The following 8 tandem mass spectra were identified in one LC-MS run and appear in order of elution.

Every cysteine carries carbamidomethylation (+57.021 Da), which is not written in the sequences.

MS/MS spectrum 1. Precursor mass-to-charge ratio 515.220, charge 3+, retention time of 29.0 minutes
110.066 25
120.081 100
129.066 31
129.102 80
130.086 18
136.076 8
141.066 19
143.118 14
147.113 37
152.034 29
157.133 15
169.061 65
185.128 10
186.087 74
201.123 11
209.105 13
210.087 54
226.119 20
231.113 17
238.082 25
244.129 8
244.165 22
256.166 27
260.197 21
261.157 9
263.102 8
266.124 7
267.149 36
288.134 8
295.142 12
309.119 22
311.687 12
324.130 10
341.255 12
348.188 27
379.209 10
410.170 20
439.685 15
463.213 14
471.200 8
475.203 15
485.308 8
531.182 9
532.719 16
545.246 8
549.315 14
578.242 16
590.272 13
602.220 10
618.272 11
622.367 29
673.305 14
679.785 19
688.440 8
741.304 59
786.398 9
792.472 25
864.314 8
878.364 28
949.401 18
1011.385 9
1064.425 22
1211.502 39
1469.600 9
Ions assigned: 147.11 y1 | 261.16 y2 | 348.19 y3 | 463.21 y4 | 578.24 y5 | 741.30 y6 | 878.36 y7 | 439.69 y7 2+ | 949.40 y8 | 475.20 y8 2+ | 1064.43 y9 | 532.72 y9 2+ | 1211.50 y10 | 679.79 y11 2+ | 186.09 b2 | 129.10 y1-H2O | 130.09 y1-NH3 | 244.13 y2-NH3 | 1469.60 y12-NH3 | 169.06 b2-NH3 | 209.11 internal AH | 263.10 internal FD | 267.15 internal FF-CO | 295.14 internal FF | 324.13 internal DAH | 410.17 internal FFD | 471.20 internal FDAH | 531.18 internal HYDD | 120.08 imm F | 136.08 imm Y
Proposed sequence: GQFFDAHYDDSNK, secure
Formula: C68H90N18O24
From protein: Fe2OG dioxygenase domain-containing protein (SMACR_05272, A0A8S9A340)
Observed mass: 1542.638 Da

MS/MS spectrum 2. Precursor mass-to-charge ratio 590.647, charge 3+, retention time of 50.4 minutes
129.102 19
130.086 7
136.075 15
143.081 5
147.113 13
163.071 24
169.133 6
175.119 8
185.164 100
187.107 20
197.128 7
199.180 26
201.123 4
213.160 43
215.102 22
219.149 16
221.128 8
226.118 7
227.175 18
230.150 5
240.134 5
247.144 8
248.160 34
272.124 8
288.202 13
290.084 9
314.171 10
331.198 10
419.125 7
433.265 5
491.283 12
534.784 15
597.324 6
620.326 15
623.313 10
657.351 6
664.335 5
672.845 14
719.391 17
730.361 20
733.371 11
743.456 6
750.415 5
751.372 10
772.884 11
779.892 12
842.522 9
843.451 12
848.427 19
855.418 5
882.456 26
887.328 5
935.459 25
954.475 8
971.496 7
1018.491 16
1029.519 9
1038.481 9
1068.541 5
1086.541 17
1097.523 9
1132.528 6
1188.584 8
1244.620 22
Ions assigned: 147.11 y1 | 248.16 y2 | 491.28 y4 | 620.33 y5 | 719.39 y6 | 882.46 y7 | 1029.52 y8 | 1086.54 y9 | 1244.62 y11 | 213.16 b2 | 129.10 y1-H2O | 130.09 y1-NH3 | 230.15 y2-H2O | 1068.54 y9-H2O | 185.16 a2 | 272.12 internal DVG | 314.17 internal VDV | 136.08 imm Y
Proposed sequence: VIVDVGTGFYVEKDTK, secure
Formula: C81H128N18O26
From protein: Prefoldin subunit 5 (SMACR_00487, A0A8S9A386)
Observed mass: 1768.919 Da

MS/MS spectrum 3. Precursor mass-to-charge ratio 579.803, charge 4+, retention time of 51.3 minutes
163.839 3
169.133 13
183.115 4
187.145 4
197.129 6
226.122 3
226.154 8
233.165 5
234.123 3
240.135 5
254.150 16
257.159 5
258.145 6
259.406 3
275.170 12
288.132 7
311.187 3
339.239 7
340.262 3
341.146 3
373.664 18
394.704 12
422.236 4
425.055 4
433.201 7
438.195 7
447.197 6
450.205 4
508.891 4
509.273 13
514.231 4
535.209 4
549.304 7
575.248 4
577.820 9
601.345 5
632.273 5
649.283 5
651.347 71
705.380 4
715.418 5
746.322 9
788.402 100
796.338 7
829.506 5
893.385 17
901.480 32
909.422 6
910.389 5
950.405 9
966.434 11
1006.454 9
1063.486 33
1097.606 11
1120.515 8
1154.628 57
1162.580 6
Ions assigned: 275.17 y2 | 422.24 y3 | 509.27 y4 | 651.35 y6 | 788.40 y7 | 394.70 y7 2+ | 901.48 y8 | 1097.61 y10 | 549.30 y10 2+ | 1154.63 y11 | 577.82 y11 2+ | 254.15 b3 | 1162.58 b11 | 257.16 y2-H2O | 258.15 y2-NH3 | 226.15 a3 | 169.13 internal PV-CO | 197.13 internal PV | 341.15 internal PQD | 438.20 internal PPQD | 632.27 internal PPQDHG
Proposed sequence: VGPPQDHGNFIGPVIHAASFQK, probable
Formula: C106H158N30O29
From protein: Multifunctional fusion protein (SMACR_02805, A0A8S9A1V2)
Observed mass: 2315.183 Da

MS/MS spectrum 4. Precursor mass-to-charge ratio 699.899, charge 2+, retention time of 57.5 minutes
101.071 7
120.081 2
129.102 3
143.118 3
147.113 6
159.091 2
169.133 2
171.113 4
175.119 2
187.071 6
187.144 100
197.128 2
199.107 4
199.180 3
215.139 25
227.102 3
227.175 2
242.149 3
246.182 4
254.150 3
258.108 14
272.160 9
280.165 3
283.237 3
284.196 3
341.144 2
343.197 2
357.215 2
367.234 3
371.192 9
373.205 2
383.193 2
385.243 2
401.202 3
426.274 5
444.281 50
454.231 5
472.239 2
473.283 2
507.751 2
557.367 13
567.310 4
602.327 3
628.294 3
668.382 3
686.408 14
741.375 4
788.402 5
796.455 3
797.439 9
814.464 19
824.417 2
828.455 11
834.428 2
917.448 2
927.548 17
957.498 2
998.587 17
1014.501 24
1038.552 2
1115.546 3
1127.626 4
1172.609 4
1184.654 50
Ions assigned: 147.11 y1 | 246.18 y2 | 444.28 y4 | 557.37 y5 | 686.41 y6 | 814.46 y7 | 927.55 y8 | 998.59 y9 | 1127.63 y10 | 1184.65 y11 | 215.14 b2 | 272.16 b3 | 401.20 b4 | 472.24 b5 | 129.10 y1-H2O | 426.27 y4-H2O | 796.46 y7-H2O | 797.44 y7-NH3 | 197.13 b2-H2O | 254.15 b3-H2O | 383.19 b4-H2O | 454.23 b5-H2O | 567.31 b6-H2O | 824.42 b8-H2O | 187.14 a2 | 373.21 a4 | 187.07 internal GE | 199.11 internal PT | 242.15 internal LQ | 258.11 internal QE | 371.19 internal LQE | 101.07 imm Q
Proposed sequence: TIGEALQELPTVK, secure
Formula: C62H107N15O21
From protein: Ornithine aminotransferase (SMACR_02234, A0A8S8ZBE3)
Observed mass: 1397.783 Da
Likely also present: LGLTPEWEAQVR [z=2] - 171.11 b2 | 175.12 y1 | 284.20 b3 | 385.24 b4 | 473.28 y4 | 602.33 y5 | 788.40 y6 | 917.45 y7 | 1014.50 y8 | 1115.55 y9

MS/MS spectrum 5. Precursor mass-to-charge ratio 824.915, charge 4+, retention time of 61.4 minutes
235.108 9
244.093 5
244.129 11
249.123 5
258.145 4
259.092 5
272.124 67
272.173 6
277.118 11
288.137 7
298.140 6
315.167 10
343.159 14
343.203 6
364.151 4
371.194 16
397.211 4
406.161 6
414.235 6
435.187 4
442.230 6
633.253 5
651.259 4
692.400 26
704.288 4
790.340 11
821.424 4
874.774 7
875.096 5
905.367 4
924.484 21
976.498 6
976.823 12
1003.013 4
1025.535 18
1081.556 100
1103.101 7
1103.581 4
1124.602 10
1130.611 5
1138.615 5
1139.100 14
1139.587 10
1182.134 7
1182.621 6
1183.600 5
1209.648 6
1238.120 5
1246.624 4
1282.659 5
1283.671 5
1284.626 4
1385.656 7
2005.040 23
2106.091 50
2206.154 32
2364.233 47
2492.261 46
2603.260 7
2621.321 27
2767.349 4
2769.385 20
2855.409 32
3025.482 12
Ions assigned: 692.40 y6 | 1081.56 y9 | 1209.65 y10 | 2005.04 y17 | 1003.01 y17 2+ | 2106.09 y18 | 1103.10 y19 2+ | 1138.62 y20 2+ | 1182.13 y21 2+ | 2492.26 y22 | 1246.62 y22 2+ | 2621.32 y23 | 2855.41 y25 | 3025.48 y27 | 272.12 b3 | 371.19 b4 | 442.23 b5 | 1238.12 y22-NH3 2+ | 2603.26 y23-H2O | 244.13 a3 | 414.24 a5 | 235.11 internal SF | 249.12 internal FE-CO | 258.15 internal VAS | 259.09 internal EE | 277.12 internal FE | 364.15 internal SFE | 406.16 internal FEE | 435.19 internal ASFE
Proposed sequence: GDVVASFEESAVTPRPESTQKPYEPTSFLK, probable
Formula: C147H226N36O50
From protein: Lon protease homolog, mitochondrial (PIM1, A0A8S9A5D7)
Observed mass: 3295.631 Da

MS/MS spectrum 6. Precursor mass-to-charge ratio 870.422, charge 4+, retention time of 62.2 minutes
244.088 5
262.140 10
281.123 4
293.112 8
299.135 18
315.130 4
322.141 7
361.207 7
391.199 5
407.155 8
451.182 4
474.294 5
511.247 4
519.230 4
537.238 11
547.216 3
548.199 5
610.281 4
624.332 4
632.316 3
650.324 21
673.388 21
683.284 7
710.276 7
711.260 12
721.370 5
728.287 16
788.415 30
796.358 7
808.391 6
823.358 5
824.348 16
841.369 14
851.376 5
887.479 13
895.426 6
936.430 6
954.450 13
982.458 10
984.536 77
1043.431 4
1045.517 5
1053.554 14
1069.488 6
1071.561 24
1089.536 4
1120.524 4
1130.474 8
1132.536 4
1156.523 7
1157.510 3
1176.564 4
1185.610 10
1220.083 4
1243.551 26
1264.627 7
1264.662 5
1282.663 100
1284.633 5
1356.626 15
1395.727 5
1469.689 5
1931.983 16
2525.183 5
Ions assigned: 262.14 y2 | 361.21 y3 | 474.29 y4 | 673.39 y6 | 788.42 y7 | 887.48 y8 | 984.54 y9 | 1071.56 y10 | 1185.61 y11 | 1282.66 y12 | 1395.73 y13 | 1931.98 y18 | 1045.52 y20 2+ | 2525.18 y25 | 322.14 b3 | 451.18 b4 | 728.29 b6 | 841.37 b7 | 954.45 b8 | 1053.55 y10-H2O | 1264.66 y12-H2O | 547.22 b5-H2O | 548.20 b5-NH3 | 710.28 b6-H2O | 711.26 b6-NH3 | 823.36 b7-H2O | 824.35 b7-NH3 | 936.43 b8-H2O | 281.12 internal PNS-H2O | 293.11 internal YE | 299.14 internal PNS | 315.13 internal DAQ | 391.20 internal NYL | 407.16 internal YEN | 511.25 internal PVDAQ | 537.24 internal PSHSQ | 610.28 internal PNSPVD | 624.33 internal PVDAQL | 650.32 internal PSHSQI
Proposed sequence: SAYENYLLSSSSSSAPSHSQIPNSPVDAQLVDK, secure
Formula: C149H232N40O56
From protein: Uncharacterized protein (SMACR_02451, A0A8S8ZND1)
Observed mass: 3477.659 Da

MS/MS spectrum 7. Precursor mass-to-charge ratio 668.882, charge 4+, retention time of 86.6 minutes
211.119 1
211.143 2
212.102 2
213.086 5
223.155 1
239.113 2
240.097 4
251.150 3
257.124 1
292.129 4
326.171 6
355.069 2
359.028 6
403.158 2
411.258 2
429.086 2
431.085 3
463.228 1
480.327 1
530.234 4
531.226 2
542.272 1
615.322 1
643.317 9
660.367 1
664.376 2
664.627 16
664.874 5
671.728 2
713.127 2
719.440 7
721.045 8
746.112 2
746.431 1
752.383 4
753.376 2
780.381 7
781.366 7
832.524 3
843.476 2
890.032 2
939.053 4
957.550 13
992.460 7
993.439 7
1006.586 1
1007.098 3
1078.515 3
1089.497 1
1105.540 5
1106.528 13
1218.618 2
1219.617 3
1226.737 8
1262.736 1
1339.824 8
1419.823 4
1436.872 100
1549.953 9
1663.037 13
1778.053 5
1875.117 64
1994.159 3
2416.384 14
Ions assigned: 957.55 y8 | 1226.74 y10 | 1339.82 y11 | 1436.87 y12 | 1549.95 y13 | 1663.04 y14 | 1778.05 y15 | 1875.12 y16 | 1006.59 y17 2+ | 2416.38 y20 | 257.12 b2 | 843.48 y7-NH3 | 1994.16 y17-H2O | 239.11 b2-H2O | 240.10 b2-NH3 | 403.16 b3-NH3 | 530.23 b4-H2O | 643.32 b5-H2O | 780.38 b6-H2O | 781.37 b6-NH3 | 992.46 b8-H2O | 993.44 b8-NH3 | 1105.54 b9-H2O | 1106.53 b9-NH3 | 1218.62 b10-H2O | 1219.62 b10-NH3 | 664.38 precursor-H2O 4+ | 664.63 precursor-NH3 4+ | 211.14 internal LP | 213.09 internal PD | 223.16 internal LH-CO | 251.15 internal LH | 292.13 internal QY | 326.17 internal PDL | 463.23 internal LHPD | 480.33 internal PILR | 542.27 internal YQLH | 664.87 precursor-NH3 4+ isotope
Proposed sequence: QQYQLHPDLLPILRPPFTNLIR, probable
Formula: C125H198N34O31
From protein: RNA helicase (SMACR_09221, A0A8S8ZEX8)
Observed mass: 2671.499 Da

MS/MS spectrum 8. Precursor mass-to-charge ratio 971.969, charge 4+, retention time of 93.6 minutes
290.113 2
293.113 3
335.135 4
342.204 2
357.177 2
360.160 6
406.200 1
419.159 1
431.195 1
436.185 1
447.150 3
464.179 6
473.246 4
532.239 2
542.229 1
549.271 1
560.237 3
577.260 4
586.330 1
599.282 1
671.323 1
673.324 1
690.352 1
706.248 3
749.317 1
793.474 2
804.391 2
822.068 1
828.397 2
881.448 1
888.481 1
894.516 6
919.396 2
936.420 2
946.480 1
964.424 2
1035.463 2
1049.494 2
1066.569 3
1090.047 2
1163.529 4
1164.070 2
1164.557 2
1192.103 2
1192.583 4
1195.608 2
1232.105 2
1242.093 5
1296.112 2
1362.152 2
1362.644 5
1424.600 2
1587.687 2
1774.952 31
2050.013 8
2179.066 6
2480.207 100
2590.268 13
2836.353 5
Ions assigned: 793.47 y7 | 894.52 y8 | 1066.57 y10 | 1195.61 y11 | 1774.95 y16 | 2050.01 y18 | 2179.07 y19 | 1090.05 y19 2+ | 2480.21 y22 | 1362.15 y24 2+ | 2836.35 y25 | 335.14 b3 | 464.18 b4 | 577.26 b5 | 690.35 b6 | 936.42 b8 | 1049.49 b9 | 1232.11 y22-NH3 2+ | 2590.27 y23-H2O | 1296.11 y23-NH3 2+ | 447.15 b4-NH3 | 560.24 b5-NH3 | 673.32 b6-NH3 | 919.40 b8-NH3 | 436.19 a4 | 549.27 a5 | 293.11 internal YE | 342.20 internal IID | 357.18 internal LDQ | 360.16 internal IDM | 406.20 internal YEI | 431.20 internal PGFE | 473.25 internal IIDM | 706.25 internal PGFECD | 1362.64 y24 2+ isotope
Proposed sequence: GNYEIIDMLLDQPGFECDPVNRIEGDTPLHSAIR, probable
Formula: C168H262N46O56S2
From protein: Ankyrin repeat protein (SMACR_01268, A0A8S8ZSJ3)
Observed mass: 3883.847 Da
Likely also present: LSTADTCPM[+15.9949]DLSSQNWEFYTVNFGAACGECTIPK [z=4] - 749.32 b7 | 804.39 y7 | 964.42 y8 | 1035.46 y9 | 1163.53 y11

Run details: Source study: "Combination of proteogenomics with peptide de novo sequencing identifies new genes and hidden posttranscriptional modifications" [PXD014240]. The sample material stems from Sordaria macrospora. The sample: strain: R19027 (wild type); genotype: wild type; genome: PRJNA391581; material: mycelium; time: 7 days; medium: BMM liquid medium; method: trypsin digestion, pH 8. Peptides were produced with trypsin as the protease.